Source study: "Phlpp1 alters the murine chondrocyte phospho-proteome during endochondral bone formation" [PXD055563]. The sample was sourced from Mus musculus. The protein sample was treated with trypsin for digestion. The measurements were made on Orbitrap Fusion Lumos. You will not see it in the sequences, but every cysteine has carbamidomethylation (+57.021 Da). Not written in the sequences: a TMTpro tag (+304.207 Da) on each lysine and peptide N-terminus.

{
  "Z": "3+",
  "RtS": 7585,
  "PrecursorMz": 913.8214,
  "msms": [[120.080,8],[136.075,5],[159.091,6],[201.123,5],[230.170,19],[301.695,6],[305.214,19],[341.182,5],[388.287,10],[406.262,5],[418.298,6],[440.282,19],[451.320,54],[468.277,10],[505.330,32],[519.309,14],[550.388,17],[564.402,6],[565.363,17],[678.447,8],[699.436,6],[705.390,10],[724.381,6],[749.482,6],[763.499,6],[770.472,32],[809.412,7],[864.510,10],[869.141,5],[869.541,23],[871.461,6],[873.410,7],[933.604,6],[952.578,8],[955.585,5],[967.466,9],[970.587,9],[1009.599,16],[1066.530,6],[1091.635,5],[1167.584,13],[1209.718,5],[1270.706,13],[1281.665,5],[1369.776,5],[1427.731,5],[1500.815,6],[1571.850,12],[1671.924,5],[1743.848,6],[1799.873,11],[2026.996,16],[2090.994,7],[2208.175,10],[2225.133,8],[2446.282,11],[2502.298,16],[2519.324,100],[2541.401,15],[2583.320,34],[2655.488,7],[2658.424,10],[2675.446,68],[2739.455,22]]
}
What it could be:
1. YM(+15.99)NSGPVVAMVWEGLNVVK plus a sodium ion in place of a proton (+21.982 Da), site not determined | fairly confident
Annotated peaks: 451.320 -> y1, 2739.455 -> parent, 305.214 -> intact tag, 440.282 -> a1, 550.388 -> y2, 2026.996 -> b16-64, 1270.706 -> y8, 1571.850 -> y11, 1799.873 -> b14-64, 468.277 -> b1, 2208.175 -> y18-64, 2225.133 -> b18-64, 2090.994 -> b16, 873.410 -> b5, 809.412 -> b5-64, 763.499 -> y4, 933.604 -> y6, 1500.815 -> y10, 159.091 -> imm(W), 1369.776 -> y9, 136.075 -> imm(Y)